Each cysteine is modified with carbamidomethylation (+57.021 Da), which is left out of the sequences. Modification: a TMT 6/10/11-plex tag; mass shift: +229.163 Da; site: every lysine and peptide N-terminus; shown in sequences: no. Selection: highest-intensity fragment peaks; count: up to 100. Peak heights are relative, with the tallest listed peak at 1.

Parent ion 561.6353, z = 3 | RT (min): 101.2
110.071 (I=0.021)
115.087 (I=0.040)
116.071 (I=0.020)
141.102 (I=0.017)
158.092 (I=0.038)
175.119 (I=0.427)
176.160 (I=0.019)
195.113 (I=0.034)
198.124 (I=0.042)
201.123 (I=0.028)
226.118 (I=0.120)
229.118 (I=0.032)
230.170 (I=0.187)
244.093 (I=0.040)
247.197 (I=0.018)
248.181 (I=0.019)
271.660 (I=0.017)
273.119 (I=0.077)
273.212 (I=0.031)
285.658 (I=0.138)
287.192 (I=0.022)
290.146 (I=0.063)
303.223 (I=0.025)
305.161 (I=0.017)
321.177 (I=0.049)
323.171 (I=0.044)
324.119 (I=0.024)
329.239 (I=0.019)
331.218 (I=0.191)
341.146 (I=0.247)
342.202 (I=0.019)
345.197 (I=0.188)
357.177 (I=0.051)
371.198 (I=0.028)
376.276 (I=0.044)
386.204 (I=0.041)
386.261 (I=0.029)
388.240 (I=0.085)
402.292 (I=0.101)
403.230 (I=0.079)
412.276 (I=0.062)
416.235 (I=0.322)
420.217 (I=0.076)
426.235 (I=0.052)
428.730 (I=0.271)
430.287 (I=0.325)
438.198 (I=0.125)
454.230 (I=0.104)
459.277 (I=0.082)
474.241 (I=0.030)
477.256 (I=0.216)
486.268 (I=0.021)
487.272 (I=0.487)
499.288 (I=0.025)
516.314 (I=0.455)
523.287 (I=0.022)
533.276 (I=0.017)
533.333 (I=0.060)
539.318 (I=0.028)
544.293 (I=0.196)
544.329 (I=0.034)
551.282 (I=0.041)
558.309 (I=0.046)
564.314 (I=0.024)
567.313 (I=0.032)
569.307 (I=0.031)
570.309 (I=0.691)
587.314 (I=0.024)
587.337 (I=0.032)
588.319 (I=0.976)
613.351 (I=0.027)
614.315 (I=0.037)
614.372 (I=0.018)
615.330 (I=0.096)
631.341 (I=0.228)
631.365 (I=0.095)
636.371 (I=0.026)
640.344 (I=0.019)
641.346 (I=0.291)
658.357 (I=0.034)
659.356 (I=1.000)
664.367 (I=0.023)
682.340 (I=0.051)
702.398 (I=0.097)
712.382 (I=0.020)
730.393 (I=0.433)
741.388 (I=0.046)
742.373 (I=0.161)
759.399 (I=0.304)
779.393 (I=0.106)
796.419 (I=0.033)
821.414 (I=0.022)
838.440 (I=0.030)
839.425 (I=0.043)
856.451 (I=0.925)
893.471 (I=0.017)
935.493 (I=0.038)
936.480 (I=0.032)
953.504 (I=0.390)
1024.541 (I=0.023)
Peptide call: DAATAAPPQDLLDR
Certainty: near certain
Formula: C69[13C]4H120N19[15N]O25
Calculated mass: 1681.8838 Da
Mass error: +0.2 ppm
Explained intensity: 82%
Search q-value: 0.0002
Neutral mass: 1681.884 Da
Residues whose order the peaks leave open: none
What each peak is: y1-NH3 (158.092) | y1 (175.119) | PP internal (195.113) | PQ-CO internal (198.124) | DL-CO internal (201.123) | PQ internal (226.118) | DL internal (229.118) | tag ion (230.170) | QD internal (244.093) | y2-NH3 (273.119) | y2 (290.146) | PPQ internal (323.171) | PQD internal (341.146) | DLL internal (342.202) | b1 (345.197) | QDL internal (357.177) | y6-H2O++ (371.198) | y3-NH3 (386.204) | a2 (388.240) | y3 (403.230) | b2 (416.235) | y7-NH3++ (420.217) | y7++ (428.730) | PPQD internal (438.198) | PQDL internal (454.230) | a3 (459.277) | y8++ (477.256) | b3 (487.272) | y4-NH3 (499.288) | y4 (516.314) | PPQDL internal (551.282) | PQDLL internal (567.313) | b4-H2O (570.309) | b4 (588.319) | y5-NH3 (614.315) | y5 (631.341) | a5 (631.365) | b5-H2O (641.346) | b5 (659.356) | PPQDLL internal (664.367) | PQDLLD internal (682.340) | a6 (702.398) | b6-H2O (712.382) | b6 (730.393) | y6-H2O (741.388) | y6-NH3 (742.373) | y6 (759.399) | y7-H2O (838.440) | y7-NH3 (839.425) | y7 (856.451) | y8-H2O (935.493) | y8-NH3 (936.480) | y8 (953.504) | y9 (1024.541)

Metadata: Source organism: Sus scrofa domesticus. The digestion used trypsin. The mass spectrometer used was Orbitrap Fusion Lumos, with HCD as the fragmentation method.